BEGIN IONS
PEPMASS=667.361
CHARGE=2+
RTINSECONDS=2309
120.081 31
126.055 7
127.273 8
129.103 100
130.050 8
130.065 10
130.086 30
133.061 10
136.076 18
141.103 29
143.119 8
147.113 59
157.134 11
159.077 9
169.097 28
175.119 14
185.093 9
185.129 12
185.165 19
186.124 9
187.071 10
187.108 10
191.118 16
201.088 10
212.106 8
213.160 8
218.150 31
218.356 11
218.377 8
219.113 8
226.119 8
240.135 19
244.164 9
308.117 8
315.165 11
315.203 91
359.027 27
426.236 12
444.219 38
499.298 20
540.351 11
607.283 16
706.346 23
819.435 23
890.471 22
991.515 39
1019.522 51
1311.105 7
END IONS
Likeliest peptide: RATDYVLAEPAK (99%)
Calculated mass: 1332.7038 Da | Explained intensity: 68% | Residues the ladder does not order: R1-D4
Annotation:
147.113	y1
218.150	y2
315.203	y3
444.219	b4
607.283	b5
706.346	b6
819.435	b7
890.471	b8
1019.522	b9
129.103	y1-H2O
130.086	y1-NH3
426.236	y4-H2O
991.515	a9
141.103	internal-PA-CO
157.134	internal-LA-CO
169.097	internal-PA
185.129	internal-LA
185.165	internal-VL-CO
201.088	internal-AE
213.160	internal-VL
136.076	imm(Y)

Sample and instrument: Experimental condition: material: conidial surface peptides (trypsin shaving); medium: potato dextrose agar. Proteolytic enzyme: trypsin. Spectra from Q Exactive HF.